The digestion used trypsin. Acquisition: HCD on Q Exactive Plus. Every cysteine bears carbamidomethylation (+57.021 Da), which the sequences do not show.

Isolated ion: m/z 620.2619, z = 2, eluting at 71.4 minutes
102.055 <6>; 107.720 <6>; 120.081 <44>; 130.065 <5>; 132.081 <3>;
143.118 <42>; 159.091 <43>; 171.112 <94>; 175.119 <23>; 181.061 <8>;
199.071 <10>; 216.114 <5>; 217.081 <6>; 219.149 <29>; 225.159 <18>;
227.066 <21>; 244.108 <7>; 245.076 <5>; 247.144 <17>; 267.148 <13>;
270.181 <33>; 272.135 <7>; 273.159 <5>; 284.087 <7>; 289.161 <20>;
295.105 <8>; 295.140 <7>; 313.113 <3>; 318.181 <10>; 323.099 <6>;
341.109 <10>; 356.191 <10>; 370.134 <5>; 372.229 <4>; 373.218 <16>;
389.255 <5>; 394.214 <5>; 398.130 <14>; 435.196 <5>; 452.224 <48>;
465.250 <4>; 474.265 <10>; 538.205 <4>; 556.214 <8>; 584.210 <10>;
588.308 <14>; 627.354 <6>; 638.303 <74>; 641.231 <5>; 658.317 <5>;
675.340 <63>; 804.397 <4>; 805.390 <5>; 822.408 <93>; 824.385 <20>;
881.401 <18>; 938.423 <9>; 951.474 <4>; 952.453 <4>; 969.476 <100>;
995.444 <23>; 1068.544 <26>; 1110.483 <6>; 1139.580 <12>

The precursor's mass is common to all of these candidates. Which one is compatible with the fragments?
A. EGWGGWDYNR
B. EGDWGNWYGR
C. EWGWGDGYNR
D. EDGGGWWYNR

(D)
Compare the matched b and y ions: 4 for A, 3 for B, 4 for C and 10 for D.

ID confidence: very high
Identified fragments:
638.30,y4
452.22,y3
159.09,imm(W)
175.12,y1
995.44,y8
227.07,b2-H2O
824.39,y5
289.16,y2
881.40,y6
398.13,b5-H2O
341.11,b4-H2O
584.21,b6-H2O
938.42,y7
272.14,y2-NH3
284.09,b3-H2O
217.08,a2
102.06,a1
1110.48,y9
245.08,b2
435.20,y3-NH3
Probably co-isolated: VAVFFSNTPTR (2+, m/z 619.83): b2 171.11, b3 270.18, y3 373.22, y4 474.27, y5 588.31, y6 675.34, y7 822.41, y8 969.48, y9 1068.54, y10 1139.58